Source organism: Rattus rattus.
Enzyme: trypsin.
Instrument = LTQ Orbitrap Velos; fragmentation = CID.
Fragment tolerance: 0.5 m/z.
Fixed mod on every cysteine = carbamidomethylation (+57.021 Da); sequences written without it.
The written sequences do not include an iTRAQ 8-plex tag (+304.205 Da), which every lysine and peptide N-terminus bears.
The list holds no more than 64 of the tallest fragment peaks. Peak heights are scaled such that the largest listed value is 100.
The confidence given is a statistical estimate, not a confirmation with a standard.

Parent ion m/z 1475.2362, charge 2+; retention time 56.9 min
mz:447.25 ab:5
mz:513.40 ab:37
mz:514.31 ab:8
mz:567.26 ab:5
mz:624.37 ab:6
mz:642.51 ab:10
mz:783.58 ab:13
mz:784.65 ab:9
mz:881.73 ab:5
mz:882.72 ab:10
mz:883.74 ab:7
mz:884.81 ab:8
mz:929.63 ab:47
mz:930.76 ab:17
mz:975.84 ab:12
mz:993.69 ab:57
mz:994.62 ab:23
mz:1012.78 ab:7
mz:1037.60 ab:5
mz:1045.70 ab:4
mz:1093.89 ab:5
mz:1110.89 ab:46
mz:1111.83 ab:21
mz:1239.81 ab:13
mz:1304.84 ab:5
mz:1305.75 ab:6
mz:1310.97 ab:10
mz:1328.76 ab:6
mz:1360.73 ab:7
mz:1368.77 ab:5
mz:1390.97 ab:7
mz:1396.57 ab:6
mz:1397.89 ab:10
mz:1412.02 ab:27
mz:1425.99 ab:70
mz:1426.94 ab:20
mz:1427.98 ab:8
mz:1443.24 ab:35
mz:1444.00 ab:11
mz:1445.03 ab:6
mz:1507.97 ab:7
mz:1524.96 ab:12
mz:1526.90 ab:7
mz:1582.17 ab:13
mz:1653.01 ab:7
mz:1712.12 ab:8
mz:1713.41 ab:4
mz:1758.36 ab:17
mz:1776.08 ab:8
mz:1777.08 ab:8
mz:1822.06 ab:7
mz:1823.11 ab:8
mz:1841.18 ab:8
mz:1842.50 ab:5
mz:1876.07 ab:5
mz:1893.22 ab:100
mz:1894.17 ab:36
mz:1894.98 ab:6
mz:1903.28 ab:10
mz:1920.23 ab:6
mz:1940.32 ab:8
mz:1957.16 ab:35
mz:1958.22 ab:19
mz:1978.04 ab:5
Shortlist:
#1 TTYLVLDEADRM[+15.9949]LDM[+15.9949]GFEPQIR	good
Molecular formula: C121[13C]7H205N32[15N]O42S2
Precursor mass error: +0.4 ppm
Backbone bonds with an ion: 9 of 21
Protein: Probable ATP-dependent RNA helicase DDX5 (Ddx5, A0A8I6G4Y3)
Observed mass: 2948.458 Da
Ions assigned: y(4) 513.40 | y(8) 993.69 | y(11) 1368.77 | y(12) 1524.96 | b(4) 783.58 | b(5) 882.72 | b(7) 1110.89 | b(8) 1239.81 | b(9) 1310.97 | b(10) 1425.99 | b(11) 1582.17 | b(14) 1957.16 | y(12)-NH3 1507.97 | y(15)-H2O 1822.06 | b(7)-NH3 1093.89 | b(12)-NH3 1712.12 | b(14)-NH3 1940.32 | a(10) 1397.89 | y(5) or a(3) 642.51 | y(4) M+1 514.31 | y(8) M+1 994.62 | b(7) M+1 1111.83 | b(10) M+1 1426.94 | y(15)-H2O M+1 1823.11 | b(14) M+1 1958.22